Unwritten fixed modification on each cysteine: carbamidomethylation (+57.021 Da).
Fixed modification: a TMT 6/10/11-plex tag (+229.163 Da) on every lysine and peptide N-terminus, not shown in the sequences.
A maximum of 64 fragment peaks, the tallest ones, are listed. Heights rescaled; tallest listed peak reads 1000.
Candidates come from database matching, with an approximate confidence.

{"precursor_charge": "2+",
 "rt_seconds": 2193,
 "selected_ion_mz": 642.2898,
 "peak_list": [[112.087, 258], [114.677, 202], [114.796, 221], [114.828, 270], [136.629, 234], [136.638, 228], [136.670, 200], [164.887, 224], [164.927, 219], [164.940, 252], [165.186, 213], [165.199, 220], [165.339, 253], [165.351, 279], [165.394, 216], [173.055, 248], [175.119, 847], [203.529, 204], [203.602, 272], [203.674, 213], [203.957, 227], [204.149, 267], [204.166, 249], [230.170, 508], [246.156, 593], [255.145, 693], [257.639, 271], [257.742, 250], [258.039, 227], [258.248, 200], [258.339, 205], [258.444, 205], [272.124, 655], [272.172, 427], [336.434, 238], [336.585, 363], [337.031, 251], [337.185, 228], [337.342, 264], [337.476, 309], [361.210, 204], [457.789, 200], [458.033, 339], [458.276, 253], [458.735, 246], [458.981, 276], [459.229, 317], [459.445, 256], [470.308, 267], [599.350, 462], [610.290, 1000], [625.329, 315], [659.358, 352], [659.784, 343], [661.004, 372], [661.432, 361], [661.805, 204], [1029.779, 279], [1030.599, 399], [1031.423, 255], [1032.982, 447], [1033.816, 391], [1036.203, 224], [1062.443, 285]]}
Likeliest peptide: MCPGM(ox)SEAR
Estimated confidence: medium
Other contenders: M(ox)CPGMSEAR (very low)
Source protein: Mas-related G-protein coupled receptor member F (Mrgprf, Q8VCJ6)
Location: 17-25
Species: Mus musculus
Measured neutral mass: 1282.565 Da
Labelled peaks for the leading candidate: {"y1+": 175.12, "y2+": 246.16, "b1+": 361.21, "precursor-CH4SO++": 610.29, "imm(R-NH3)": 112.09, "intact tag": 230.17}

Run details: The sample comes from Mus musculus. The sample: material: primary lung fibroblasts; tmt channels: control, hypoosmotic, hyperosmotic, low temperature, high temperature (duplicates) mixed in one run. The protease here was trypsin. The instrument was Q Exactive, and the fragmentation method was HCD.